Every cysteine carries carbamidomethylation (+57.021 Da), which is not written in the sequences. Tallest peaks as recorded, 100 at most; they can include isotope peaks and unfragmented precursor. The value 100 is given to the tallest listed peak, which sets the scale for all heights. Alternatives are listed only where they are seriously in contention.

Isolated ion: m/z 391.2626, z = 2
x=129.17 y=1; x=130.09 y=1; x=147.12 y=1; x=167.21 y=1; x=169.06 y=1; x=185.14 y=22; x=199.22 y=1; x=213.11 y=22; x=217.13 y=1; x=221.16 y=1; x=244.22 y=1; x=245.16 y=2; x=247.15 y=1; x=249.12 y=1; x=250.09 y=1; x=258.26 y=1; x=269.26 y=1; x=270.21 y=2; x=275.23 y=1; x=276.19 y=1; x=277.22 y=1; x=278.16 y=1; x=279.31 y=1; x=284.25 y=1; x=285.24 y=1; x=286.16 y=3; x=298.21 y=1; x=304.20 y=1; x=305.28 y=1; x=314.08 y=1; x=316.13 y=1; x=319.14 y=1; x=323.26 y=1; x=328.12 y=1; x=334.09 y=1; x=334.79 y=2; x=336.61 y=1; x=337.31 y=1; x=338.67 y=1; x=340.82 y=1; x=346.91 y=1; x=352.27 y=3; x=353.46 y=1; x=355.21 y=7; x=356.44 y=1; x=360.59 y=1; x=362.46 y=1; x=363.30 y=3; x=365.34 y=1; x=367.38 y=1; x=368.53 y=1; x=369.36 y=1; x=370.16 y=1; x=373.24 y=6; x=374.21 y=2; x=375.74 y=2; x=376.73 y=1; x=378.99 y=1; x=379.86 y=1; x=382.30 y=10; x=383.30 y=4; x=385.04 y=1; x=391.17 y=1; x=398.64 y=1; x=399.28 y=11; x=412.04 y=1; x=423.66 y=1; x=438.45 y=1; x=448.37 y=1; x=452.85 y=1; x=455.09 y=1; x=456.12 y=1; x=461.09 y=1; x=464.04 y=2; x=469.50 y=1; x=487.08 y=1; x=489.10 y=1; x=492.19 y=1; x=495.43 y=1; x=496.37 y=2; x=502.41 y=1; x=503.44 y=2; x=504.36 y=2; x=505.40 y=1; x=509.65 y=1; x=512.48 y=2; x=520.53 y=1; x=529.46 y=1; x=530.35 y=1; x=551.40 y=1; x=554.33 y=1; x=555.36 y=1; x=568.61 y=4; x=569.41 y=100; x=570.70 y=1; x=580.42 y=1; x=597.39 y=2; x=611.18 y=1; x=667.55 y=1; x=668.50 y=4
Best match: LVGLITR(+10)
Reliability: 0.99
Theoretical neutral mass: 780.5097 Da
Matched intensity: 65%
Bonds covered: 5 of 6
From protein: Quaternary amine transport ATP-binding protein (opuCA, A0A0H3KAE1)
Protein positions: 351-357
Neutral mass: 780.511 Da
Residues the ladder does not order: T6-R7
Labelled peaks: 286.16 = y(2)+; 399.28 = y(3)+; 512.48 = y(4)+; 569.41 = y(5)+; 668.50 = y(6)+; 213.11 = b(2)+; 383.30 = b(4)+; 355.21 = a(4)+; 185.14 = y(1)+ or a(2)+

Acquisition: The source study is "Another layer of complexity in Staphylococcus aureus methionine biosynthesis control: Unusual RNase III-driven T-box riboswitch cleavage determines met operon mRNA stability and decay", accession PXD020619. Sampled organism(s): Staphylococcus aureus subsp. aureus str. Newman. Protein cleavage by trypsin. The peptide ions were fragmented by CID. Low-resolution MS/MS; allow 0.5 m/z on fragment masses.